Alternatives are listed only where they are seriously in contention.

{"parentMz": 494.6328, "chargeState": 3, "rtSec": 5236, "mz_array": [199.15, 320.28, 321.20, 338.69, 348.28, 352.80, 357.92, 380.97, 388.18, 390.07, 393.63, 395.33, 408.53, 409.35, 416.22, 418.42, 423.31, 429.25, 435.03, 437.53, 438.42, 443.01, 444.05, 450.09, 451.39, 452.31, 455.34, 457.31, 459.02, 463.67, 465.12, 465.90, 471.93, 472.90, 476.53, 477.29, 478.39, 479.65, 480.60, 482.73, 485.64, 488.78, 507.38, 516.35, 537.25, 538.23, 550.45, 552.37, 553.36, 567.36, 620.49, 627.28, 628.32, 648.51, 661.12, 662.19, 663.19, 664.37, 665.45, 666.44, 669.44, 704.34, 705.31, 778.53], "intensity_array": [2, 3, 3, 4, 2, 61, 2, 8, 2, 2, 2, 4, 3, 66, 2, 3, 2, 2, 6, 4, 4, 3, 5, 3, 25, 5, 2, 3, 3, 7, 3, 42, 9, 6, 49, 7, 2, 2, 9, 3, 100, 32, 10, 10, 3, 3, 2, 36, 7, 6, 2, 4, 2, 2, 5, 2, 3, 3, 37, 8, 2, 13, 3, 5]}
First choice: [TMTpro]-C[Methylthio]LHILTK[TMTpro]
Match probability: 98%
Molecular formula: C54[13C]14H118N12[15N]4O15S2; Theoretical neutral mass: 1480.8755 Da; Precursor error: +0.7 ppm; Cleavages seen: 5 of 6; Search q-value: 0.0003; Organism: Homo sapiens; Precursor neutral mass: 1480.877 Da
Peaks accounted for: {"b3^2": 352.80, "y4-18^2": 380.97, "b4^2": 409.35, "y1": 451.39, "y1+i": 452.31, "b5^2": 465.90, "precursor-18^3": 488.78, "b6-18^2": 507.38, "b6^2": 516.35, "y2": 552.37, "y2+i": 553.36, "b2": 567.36, "y3": 665.45, "y3+i": 666.44, "b3": 704.34, "b3+i": 705.31, "y4": 778.53}

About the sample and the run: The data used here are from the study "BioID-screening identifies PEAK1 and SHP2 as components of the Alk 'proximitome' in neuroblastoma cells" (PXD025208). The analysed material came from Homo sapiens. Recorded for this sample: strain: neuroblastoma cell line expressing inducible ALK-BirA*; material: cells; extract: streptavidin pull-down of biotinylated proteins. Protease: trypsin. Mass spectrometer: Orbitrap Fusion Lumos. Fragmentation method: CID. Fragment masses are of low resolution, good to about 0.5 m/z.